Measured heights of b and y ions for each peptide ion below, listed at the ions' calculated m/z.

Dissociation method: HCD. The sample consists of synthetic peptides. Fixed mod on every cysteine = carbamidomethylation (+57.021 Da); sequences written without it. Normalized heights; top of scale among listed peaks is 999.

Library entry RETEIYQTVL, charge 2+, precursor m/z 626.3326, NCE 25
132.102/160 y1
231.170/320 y2
315.166/20 b5^2
332.218/60 y3
396.698/200 b6^2
460.727/260 b7^2
511.251/739 b8^2
516.241/80 b4
560.785/80 b9^2
629.325/859 b5
792.389/699 b6
920.447/639 b7
1021.495/999 b8
1120.563/220 b9

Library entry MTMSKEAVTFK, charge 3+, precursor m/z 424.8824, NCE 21
147.113/40 y1
233.095/120 b2
294.181/20 y2
395.229/60 y3
411.740/30 y7^2
455.256/120 y8^2
494.297/30 y4
520.776/569 y9^2
565.334/40 y5
571.300/999 y10^2
694.377/50 y6
822.472/10 y7
909.504/60 y8

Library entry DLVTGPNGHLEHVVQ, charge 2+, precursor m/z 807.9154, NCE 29
147.076/539 y1
229.118/999 b2
246.145/430 y2
328.187/450 b3
345.213/50 y3
429.234/250 b4
482.272/130 y4
486.256/50 b5
565.291/150 y10^2
593.802/260 y11^2
611.315/60 y5
635.812/799 b12^2
644.326/420 y12^2
685.347/629 b13^2
693.860/190 y13^2
724.399/70 y6
734.881/320 b14^2
750.402/60 y14^2
861.458/50 y7
891.432/60 b9
918.479/60 y8
1004.516/70 b10
1129.575/280 y10
1133.559/140 b11
1186.596/370 y11
1270.617/150 b12
1287.644/410 y12
1369.686/120 b13

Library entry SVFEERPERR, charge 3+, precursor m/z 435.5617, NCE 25
175.119/40 y1
187.108/80 b2
357.212/30 y5^2
421.733/60 y6^2
486.254/100 y7^2
559.789/999 y8^2
609.323/30 y9^2

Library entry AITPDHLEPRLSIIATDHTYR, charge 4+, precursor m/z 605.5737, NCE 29
175.119/140 y1
185.128/400 b2
286.176/140 b3
288.648/100 y4^2
338.182/40 y2
396.685/40 y6^2
432.204/40 y7^2
439.230/80 y3
498.256/80 b5
514.951/539 y13^3
557.965/40 y14^3
576.289/140 y4
595.660/60 y15^3
641.346/400 y16^3
679.689/180 y17^3
712.039/999 y18^3
722.401/140 b13^2
723.397/80 y12^2
745.722/879 y19^3
771.923/200 y13^2
792.363/80 y6
836.444/100 y14^2
863.401/80 y7
877.441/60 b8
892.986/120 y15^2
961.516/60 y16^2
976.485/40 y8

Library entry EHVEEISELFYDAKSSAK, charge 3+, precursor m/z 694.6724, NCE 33
147.113/330 y1
267.109/549 b2
366.177/310 b3
392.214/290 y4
477.214/90 b8^2
508.756/190 y9^2
520.309/190 y5
591.346/350 y6
624.262/330 b5
706.373/619 y7
737.346/270 b6
824.378/190 b7
858.920/60 y15^2
869.436/999 y8
908.454/70 y16^2
953.421/450 b8
1016.505/699 y9
1066.505/270 b9
1129.589/230 y10

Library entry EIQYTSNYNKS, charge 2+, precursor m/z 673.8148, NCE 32
234.145/333 y2
348.188/407 y3
371.193/370 b3
511.251/210 y4
625.294/222 y5
712.326/567 y6
813.374/913 y7
976.437/999 y8
1104.496/321 y9

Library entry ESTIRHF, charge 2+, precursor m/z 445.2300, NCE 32
166.086/999 y1
217.082/210 b2
303.145/509 y2
362.690/410 b6^2
380.709/320 y6^2
459.246/819 y3
572.330/759 y4
587.315/210 b5
673.378/999 y5
724.374/370 b6
760.410/649 y6

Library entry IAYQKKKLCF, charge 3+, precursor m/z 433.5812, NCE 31
166.086/60 y1
185.128/70 b2
326.117/300 y2
412.247/50 y6^2
476.276/140 y7^2
557.807/470 y8^2
567.296/160 y4
593.326/999 y9^2
695.391/220 y5
823.486/350 y6
860.535/80 b7
951.544/110 y7

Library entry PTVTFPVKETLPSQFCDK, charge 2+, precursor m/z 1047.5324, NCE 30
147.113/50 y1
199.108/210 b2
262.140/80 y2
298.176/160 b3
399.224/300 b4
422.170/270 y3
500.279/70 b9^2
546.292/160 b5
569.239/260 y4
643.345/40 b6
676.829/50 y11^2
697.297/50 y5
742.413/40 b7
774.890/180 y13^2
784.329/60 y6
848.424/140 y14^2
870.508/50 b8
881.382/999 y7
898.948/90 y15^2
948.482/100 y16^2
974.480/30 b17^2
994.466/140 y8
999.006/60 y17^2
1095.514/170 y9
1100.599/70 b10
1213.683/200 b11
1224.557/170 y10
1352.651/180 y11
1451.720/50 y12
1525.826/10 b14
1548.773/669 y13
1695.841/60 y14
1796.889/30 y15

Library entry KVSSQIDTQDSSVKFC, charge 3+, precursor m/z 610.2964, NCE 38
179.048/999 y1
228.171/333 b2
315.203/167 b3
326.117/595 y2
402.235/95 b4
430.230/48 b8^2
454.212/833 y3
530.293/476 b5
553.280/214 y4
640.312/167 y5
643.377/285 b6
727.344/190 y6
758.404/428 b7
842.371/167 y7
859.452/95 b8

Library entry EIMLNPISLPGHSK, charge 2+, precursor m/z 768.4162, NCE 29
147.113/40 y1
234.145/40 y2
243.134/400 b2
371.204/20 y3
374.174/330 b3
468.269/80 y9^2
487.258/80 b4
525.278/629 y5
601.301/50 b5
638.362/90 y6
647.353/40 y12^2
725.394/190 y7
838.478/70 y8
935.531/999 y9
1049.574/370 y10
1162.658/120 y11
1293.698/60 y12